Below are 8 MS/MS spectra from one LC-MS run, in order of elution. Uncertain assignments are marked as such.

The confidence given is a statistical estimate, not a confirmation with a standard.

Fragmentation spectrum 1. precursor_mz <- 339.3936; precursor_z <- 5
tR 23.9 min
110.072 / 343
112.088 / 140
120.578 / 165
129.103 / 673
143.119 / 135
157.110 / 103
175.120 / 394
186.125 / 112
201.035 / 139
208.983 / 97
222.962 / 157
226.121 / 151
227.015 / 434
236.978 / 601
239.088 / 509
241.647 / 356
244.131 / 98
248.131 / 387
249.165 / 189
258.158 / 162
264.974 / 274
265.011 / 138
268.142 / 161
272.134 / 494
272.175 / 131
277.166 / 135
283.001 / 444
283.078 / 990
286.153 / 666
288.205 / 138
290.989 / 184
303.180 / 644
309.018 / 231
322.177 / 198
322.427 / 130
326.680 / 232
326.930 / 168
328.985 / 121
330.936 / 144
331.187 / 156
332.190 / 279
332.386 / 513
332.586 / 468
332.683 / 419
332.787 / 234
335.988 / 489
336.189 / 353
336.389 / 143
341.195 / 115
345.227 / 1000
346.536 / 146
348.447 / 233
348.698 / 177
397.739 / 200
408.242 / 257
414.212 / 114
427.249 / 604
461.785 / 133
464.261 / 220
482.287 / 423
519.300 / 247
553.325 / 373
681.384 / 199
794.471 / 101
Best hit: REQGGKDKLQAHGIR (prob. 99%)
Calculated mass: 1691.9179 Da
Share of listed intensity explained: 43%
Cleavages seen: 12 of 14
Stretches of unproven order: R1-E2, G5-K6
Assigned peaks: 110.072: H immonium; 112.088: R-NH3 immonium; 157.110: y1-H2O; 175.120: y1; 241.647: y4^2; 258.158: a2; 268.142: b2-H2O; 277.166: y5^2; 286.153: b2; 288.205: y2; 332.683: y6-NH3^2; 335.988: parent-NH3^5; 336.189: parent-NH3^5 13C; 336.389: parent-NH3^5 13C2; 341.195: y6^2; 345.227: y3; 346.536: y9^3; 397.739: y7^2; 408.242: y11^3; 414.212: b3; 427.249: y12^3; 461.785: y8^2; 482.287: y4; 519.300: y9^2; 553.325: y5; 681.384: y6; 794.471: y7

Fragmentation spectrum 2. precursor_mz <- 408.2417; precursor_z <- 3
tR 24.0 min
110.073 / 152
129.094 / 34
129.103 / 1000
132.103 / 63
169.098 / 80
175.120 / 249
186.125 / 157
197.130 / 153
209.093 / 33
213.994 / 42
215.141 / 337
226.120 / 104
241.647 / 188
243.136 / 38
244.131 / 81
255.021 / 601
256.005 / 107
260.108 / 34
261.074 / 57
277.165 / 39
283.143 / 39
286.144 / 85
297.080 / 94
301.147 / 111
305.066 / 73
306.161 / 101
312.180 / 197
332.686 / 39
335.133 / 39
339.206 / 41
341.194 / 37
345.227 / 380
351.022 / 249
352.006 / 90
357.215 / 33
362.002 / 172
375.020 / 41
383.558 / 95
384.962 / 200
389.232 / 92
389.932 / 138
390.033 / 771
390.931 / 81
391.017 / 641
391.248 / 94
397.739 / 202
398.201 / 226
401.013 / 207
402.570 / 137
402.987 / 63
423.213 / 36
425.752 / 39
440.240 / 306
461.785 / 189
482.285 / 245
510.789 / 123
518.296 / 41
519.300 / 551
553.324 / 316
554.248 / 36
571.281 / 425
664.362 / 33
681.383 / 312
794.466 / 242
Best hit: GKDKLQAHGIR (prob. 99%)
Calculated mass: 1221.6942 Da
Share of listed intensity explained: 34%
Cleavages seen: 9 of 10
Stretches of unproven order: G9-I10
Assigned peaks: 110.073: H immonium; 169.098: b2-NH3; 175.120: y1; 186.125: b2; 241.647: y4^2; 277.165: y5^2; 283.143: b3-H2O; 332.686: y6-NH3^2; 341.194: y6^2; 345.227: y3; 357.215: internal-DKL; 389.232: y10^3; 397.739: y7^2; 402.570: parent-NH3^3; 461.785: y8^2; 482.285: y4; 510.789: y9-NH3^2; 519.300: y9^2; 553.324: y5; 664.362: y6-NH3; 681.383: y6; 794.466: y7

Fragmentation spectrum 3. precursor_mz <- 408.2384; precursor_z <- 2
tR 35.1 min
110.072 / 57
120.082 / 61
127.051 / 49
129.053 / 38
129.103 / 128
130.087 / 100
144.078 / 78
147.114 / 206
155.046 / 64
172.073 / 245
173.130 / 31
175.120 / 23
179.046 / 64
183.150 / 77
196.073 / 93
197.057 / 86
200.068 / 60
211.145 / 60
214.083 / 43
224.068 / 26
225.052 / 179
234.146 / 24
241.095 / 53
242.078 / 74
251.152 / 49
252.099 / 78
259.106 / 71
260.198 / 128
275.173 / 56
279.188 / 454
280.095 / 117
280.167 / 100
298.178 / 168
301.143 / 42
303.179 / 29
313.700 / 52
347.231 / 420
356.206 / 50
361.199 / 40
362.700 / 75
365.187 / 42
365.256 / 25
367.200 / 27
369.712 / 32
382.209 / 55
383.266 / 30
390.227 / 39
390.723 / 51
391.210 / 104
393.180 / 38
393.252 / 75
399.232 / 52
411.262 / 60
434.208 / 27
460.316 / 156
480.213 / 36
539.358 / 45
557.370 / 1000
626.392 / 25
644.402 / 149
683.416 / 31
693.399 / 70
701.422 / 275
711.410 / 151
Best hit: NGSPLSIK (prob. 99%)
Calculated mass: 814.4549 Da
Share of listed intensity explained: 66%
Cleavages seen: 7 of 7
Stretches of unproven order: none
Assigned peaks: 129.103: y1-H2O; 130.087: y1-NH3; 144.078: a2; 147.114: y1; 155.046: b2-NH3; 172.073: b2; 183.150: internal-PL-CO; 211.145: internal-PL; 241.095: b3-H2O; 242.078: b3-NH3; 259.106: b3; 260.198: y2; 279.188: y5^2; 280.167: internal-SPL-H2O; 298.178: internal-SPL; 313.700: y6-H2O^2; 347.231: y3; 399.232: parent-H2O^2; 411.262: internal-PLSI; 460.316: y4; 539.358: y5-H2O; 557.370: y5; 626.392: y6-H2O; 644.402: y6; 683.416: y7-H2O; 701.422: y7

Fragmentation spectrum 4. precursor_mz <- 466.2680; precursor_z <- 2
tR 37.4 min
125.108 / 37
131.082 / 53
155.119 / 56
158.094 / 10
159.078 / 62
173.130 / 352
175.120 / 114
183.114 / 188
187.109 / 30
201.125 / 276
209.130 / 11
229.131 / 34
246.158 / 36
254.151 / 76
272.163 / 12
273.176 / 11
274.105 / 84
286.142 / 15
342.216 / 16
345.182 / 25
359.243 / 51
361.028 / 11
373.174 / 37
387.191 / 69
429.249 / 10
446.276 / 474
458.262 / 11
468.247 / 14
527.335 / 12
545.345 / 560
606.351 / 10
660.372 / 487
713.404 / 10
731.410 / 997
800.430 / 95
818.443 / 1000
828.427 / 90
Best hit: LSADVSLAR (prob. 99%)
Calculated mass: 930.5134 Da
Share of listed intensity explained: 95%
Cleavages seen: 8 of 8
Stretches of unproven order: none
Assigned peaks: 131.082: internal-SA-CO; 158.094: y1-NH3; 159.078: internal-SA; 173.130: a2; 175.120: y1; 183.114: b2-H2O; 187.109: internal-VS; 201.125: b2; 229.131: y2-NH3; 246.158: y2; 254.151: b3-H2O; 272.163: b3; 273.176: y5^2; 274.105: internal-SAD; 286.142: internal-ADV; 342.216: y3-NH3; 359.243: y3; 373.174: internal-SADV; 387.191: b4; 429.249: y4-NH3; 446.276: y4; 468.247: b5-H2O; 527.335: y5-H2O; 545.345: y5; 660.372: y6; 713.404: y7-H2O; 731.410: y7; 800.430: y8-H2O; 818.443: y8

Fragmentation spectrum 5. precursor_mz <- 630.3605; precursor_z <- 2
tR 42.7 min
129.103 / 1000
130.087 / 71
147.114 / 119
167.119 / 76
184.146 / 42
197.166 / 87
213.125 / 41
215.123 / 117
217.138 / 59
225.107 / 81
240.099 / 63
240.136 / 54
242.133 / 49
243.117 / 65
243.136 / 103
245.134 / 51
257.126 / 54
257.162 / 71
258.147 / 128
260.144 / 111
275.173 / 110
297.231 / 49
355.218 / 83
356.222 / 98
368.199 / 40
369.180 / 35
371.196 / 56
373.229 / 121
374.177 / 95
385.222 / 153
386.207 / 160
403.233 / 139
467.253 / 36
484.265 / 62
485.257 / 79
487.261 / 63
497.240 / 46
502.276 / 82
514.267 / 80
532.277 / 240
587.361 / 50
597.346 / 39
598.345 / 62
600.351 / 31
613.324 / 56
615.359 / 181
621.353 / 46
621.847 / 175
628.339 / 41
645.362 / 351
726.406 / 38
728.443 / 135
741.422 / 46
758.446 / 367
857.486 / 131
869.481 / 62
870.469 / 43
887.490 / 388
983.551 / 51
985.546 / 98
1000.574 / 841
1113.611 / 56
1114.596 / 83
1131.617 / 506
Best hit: KMLEILEQQK (prob. 99%)
Calculated mass: 1258.6955 Da
Share of listed intensity explained: 87%
Cleavages seen: 9 of 9
Stretches of unproven order: none
Assigned peaks: 129.103: y1-H2O; 130.087: y1-NH3; 147.114: y1; 217.138: internal-ML-CO; 242.133: b2-H2O; 243.117: b2-NH3; 243.136: internal-LE; 245.134: internal-ML; 257.126: internal-QQ; 257.162: y2-H2O; 258.147: y2-NH3; 260.144: b2; 275.173: y2; 355.218: b3-H2O; 356.222: internal-LEI; 371.196: internal-LEQ; 373.229: b3; 374.177: internal-MLE; 385.222: y3-H2O; 386.207: y3-NH3; 403.233: y3; 484.265: b4-H2O; 487.261: internal-MLEI; 502.276: b4; 514.267: y4-H2O; 532.277: y4; 587.361: a5; 597.346: b5-H2O; 615.359: b5; 621.353: parent-H2O^2; 621.847: parent-NH3^2; 628.339: y5-NH3; 645.362: y5; 728.443: b6; 741.422: y6-NH3; 758.446: y6; 857.486: b7; 869.481: y7-H2O; 870.469: y7-NH3; 887.490: y7; 983.551: y8-NH3; 985.546: b8; 1000.574: y8; 1113.611: b9; 1114.596: y9-NH3; 1131.617: y9

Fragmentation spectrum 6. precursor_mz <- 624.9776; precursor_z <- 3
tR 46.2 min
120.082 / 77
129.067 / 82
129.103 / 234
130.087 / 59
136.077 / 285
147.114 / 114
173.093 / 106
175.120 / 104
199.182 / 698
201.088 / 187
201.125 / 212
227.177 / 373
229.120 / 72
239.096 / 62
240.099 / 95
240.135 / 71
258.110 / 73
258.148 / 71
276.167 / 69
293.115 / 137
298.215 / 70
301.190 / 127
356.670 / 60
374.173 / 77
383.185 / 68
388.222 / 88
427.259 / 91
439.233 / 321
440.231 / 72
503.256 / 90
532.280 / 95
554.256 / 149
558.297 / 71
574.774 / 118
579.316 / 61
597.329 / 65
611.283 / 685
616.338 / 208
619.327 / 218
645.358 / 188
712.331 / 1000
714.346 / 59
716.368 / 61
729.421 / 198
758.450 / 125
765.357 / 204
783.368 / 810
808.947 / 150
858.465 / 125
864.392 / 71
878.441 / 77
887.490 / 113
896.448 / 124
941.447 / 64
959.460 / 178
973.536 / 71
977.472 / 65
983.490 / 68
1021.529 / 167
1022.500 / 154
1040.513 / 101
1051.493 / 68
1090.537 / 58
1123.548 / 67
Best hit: LIAEMSSTGSLATGDYTR (prob. 99%)
Calculated mass: 1871.8935 Da
Share of listed intensity explained: 65%
Cleavages seen: 14 of 17
Stretches of unproven order: S6-T8
Assigned peaks: 136.077: Y immonium; 173.093: internal-AT; 175.120: y1; 199.182: a2; 201.088: internal-AE; 201.125: internal-SL; 227.177: b2; 240.135: internal-GSL-H2O; 258.148: internal-GSL; 276.167: y2; 298.215: b3; 356.670: y6^2; 383.185: y7-H2O^2; 427.259: b4; 439.233: y3; 554.256: y4; 558.297: b5; 611.283: y5; 712.331: y6; 714.346: b7-H2O; 765.357: y7-H2O; 783.368: y7; 878.441: y8-H2O; 896.448: y8; 959.460: b10-H2O; 977.472: b10; 983.490: y9; 1022.500: y10-H2O; 1040.513: y10; 1090.537: b11; 1123.548: y11-H2O

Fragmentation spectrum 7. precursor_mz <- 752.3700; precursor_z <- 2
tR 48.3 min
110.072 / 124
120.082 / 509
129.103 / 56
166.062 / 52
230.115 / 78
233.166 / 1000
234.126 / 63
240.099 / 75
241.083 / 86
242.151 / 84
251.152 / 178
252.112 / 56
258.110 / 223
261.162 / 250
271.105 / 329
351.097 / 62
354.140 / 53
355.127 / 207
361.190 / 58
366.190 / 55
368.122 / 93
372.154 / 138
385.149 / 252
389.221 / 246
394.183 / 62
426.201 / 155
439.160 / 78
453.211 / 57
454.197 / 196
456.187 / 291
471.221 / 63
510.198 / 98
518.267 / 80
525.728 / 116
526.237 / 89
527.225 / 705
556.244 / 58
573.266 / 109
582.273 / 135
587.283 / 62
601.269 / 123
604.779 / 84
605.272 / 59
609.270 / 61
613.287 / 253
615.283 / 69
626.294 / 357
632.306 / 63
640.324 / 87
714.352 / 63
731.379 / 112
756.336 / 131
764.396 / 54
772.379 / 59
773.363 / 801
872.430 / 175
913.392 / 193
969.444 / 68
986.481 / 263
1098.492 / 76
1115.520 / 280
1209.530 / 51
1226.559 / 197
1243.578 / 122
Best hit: FIQENVFVAANHN[Deamidated] (prob. 90%); else FIQENVFVAAN[Deamidated]HN (prob. 10%)
Calculated mass: 1502.7154 Da
Share of listed intensity explained: 77%
Cleavages seen: 10 of 12
Stretches of unproven order: F1-I2, H12-N13
Assigned peaks (best match): 110.072: H immonium; 120.082: F immonium; 230.115: internal-QE-CO; 233.166: a2; 240.099: internal-QE-H2O; 242.151: internal-IQ; 252.112: internal-NH; 258.110: internal-QE; 261.162: b2; 271.105: y2; 354.140: internal-QEN-H2O; 361.190: internal-NVF; 368.122: y3-NH3; 372.154: internal-QEN; 385.149: y3; 389.221: b3; 394.183: internal-AANH; 439.160: y4-NH3; 456.187: y4; 471.221: internal-QENV; 510.198: y5-NH3; 518.267: b4; 527.225: y5; 609.270: y6-NH3; 613.287: y11-H2O^2; 615.283: b5-NH3; 626.294: y6; 632.306: b5; 714.352: b6-NH3; 731.379: b6; 756.336: y7-NH3; 773.363: y7; 872.430: y8; 969.444: y9-NH3; 986.481: y9; 1098.492: y10-NH3; 1115.520: y10; 1226.559: y11-NH3; 1243.578: y11

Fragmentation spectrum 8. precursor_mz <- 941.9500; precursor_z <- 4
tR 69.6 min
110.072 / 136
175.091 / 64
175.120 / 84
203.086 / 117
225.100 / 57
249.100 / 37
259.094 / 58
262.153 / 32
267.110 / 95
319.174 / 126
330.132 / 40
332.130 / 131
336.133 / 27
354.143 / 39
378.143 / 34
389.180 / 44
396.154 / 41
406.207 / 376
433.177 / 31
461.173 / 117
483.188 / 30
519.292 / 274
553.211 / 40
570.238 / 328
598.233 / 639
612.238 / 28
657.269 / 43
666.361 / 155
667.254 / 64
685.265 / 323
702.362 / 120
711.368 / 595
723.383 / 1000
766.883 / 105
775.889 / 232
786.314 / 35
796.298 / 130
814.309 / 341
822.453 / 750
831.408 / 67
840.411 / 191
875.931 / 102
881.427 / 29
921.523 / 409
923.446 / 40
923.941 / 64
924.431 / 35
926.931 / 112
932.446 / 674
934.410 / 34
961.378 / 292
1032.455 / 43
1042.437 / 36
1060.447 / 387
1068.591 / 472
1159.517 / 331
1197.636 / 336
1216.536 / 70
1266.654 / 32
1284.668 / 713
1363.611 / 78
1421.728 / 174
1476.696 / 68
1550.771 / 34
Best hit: [Acetyl]-M[Oxidation]SSTGSLATGDYTRAAVRMAEEHSEFVVGFISGSR (prob. 60%); else [Acetyl]-MSSTGSLATGDYTRAAVRM[Oxidation]AEEHSEFVVGFISGSR (prob. 30%)
Assigned peaks (best match): 110.072: H immonium; 175.091: internal-MA-CO; 175.120: y1; 203.086: internal-MA; 225.100: internal-HS; 249.100: internal-EH-H2O; 259.094: internal-EE; 262.153: y2; 267.110: internal-EH; 319.174: y3; 330.132: internal-AEE; 332.130: internal-MAE; 336.133: internal-EHS-H2O; 354.143: internal-EHS; 378.143: internal-EEH-H2O; 389.180: y4-NH3; 396.154: internal-EEH; 406.207: y4; 461.173: internal-MAEE; 483.188: internal-EEHS; 519.292: y5; 666.361: y6; 702.362: y13-H2O^2; 711.368: y13^2; 723.383: y7; 766.883: y14-H2O^2; 775.889: y14^2; 822.453: y8; 831.408: y15-H2O^2; 840.411: y15^2; 875.931: y16^2; 921.523: y9; 932.446: y17-H2O^2; 1068.591: y10; 1197.636: y11; 1266.654: y12-H2O; 1284.668: y12; 1421.728: y13; 1550.771: y14

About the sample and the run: Sample source (organism): Homo sapiens. Acquired with HCD fragmentation.